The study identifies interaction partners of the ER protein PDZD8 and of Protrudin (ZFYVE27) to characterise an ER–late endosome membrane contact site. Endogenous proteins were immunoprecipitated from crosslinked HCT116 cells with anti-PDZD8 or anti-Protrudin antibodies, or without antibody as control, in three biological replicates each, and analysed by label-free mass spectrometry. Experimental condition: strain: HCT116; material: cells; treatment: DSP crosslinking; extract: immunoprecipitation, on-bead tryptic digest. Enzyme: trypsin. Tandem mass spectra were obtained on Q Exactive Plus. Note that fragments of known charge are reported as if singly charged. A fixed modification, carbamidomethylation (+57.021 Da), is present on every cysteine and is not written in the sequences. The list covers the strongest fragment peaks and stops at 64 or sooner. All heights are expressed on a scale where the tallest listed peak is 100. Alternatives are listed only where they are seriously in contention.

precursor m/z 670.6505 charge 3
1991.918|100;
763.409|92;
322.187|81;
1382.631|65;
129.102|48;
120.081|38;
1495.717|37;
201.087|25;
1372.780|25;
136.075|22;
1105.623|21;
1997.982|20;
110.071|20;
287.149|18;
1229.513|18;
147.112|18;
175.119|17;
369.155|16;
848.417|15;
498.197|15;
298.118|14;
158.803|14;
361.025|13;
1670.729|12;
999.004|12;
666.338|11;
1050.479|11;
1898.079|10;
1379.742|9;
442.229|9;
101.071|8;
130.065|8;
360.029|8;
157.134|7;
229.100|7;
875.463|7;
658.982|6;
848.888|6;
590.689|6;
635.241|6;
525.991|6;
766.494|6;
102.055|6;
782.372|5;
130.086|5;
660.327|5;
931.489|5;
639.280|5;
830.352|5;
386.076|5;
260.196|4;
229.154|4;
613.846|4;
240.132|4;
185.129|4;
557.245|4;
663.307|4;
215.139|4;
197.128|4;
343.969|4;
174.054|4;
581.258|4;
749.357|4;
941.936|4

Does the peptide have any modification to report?
Nope.

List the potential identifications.
  QWAEIGFQGDDPKTDFR (very strong)

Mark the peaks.
* 175.119 = y1
* 322.187 = y2
* 763.409 = y6
* 1050.479 = y9
* 663.307 = y11(2+)
* 1382.631 = y12
* 1495.717 = y13
* 581.258 = y10-NH3(2+)
* 298.118 = b2-NH3
* 369.155 = b3-NH3
* 498.197 = b4-NH3
* 1229.513 = b11-H2O
* 1670.729 = b15-H2O
* 101.071 = a1
* 287.149 = a2
* 201.087 = AE internal
* 442.229 = DPKT internal
* 102.055 = immonium E
* 120.081 = immonium F

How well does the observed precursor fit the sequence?
The error is +0.9 ppm, given a calculated m/z of 670.6499.

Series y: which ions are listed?
y1, y2, y6, y9, y11, y12 and y13.

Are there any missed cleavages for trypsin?
The sequence shows 1: after K13.